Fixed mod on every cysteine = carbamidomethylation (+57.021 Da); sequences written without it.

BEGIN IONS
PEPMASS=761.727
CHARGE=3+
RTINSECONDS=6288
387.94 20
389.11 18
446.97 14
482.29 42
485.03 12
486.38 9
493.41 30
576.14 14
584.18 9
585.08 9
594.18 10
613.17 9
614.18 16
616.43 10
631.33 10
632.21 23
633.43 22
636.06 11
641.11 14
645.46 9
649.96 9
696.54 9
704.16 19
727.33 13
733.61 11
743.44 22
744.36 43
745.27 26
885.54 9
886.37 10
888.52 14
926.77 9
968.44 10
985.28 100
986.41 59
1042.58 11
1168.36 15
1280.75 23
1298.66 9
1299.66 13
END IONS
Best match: EGMIGNVHFVTIPANANASAAAK
Confidence in the match: 90%
Mods: none
Theoretical neutral mass: 2282.1478 Da
Intensity explained: 34%
Bonds covered: 6 of 22
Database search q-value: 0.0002
From protein: Protein YnjB (ynjB, P76223)
Residues: 292-314
Assigned peaks:
446.97: y5
632.21: y7
888.52: y10
493.41: y11(2+)
926.77: y19(2+)
733.61: b14(2+)
614.18: y7-18
585.08: b6-17
584.18: b6-18 or b11-18(2+)
649.96: y14(2+) or b12(2+)
985.28: b9 or y11
1298.66: y14 or b12

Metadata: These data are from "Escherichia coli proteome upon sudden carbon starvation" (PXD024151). Sample organism: Escherichia coli. Protein digestion was performed with trypsin. Acquired on LTQ Orbitrap Elite with CID. Expect fragment mass errors of up to 0.5 m/z.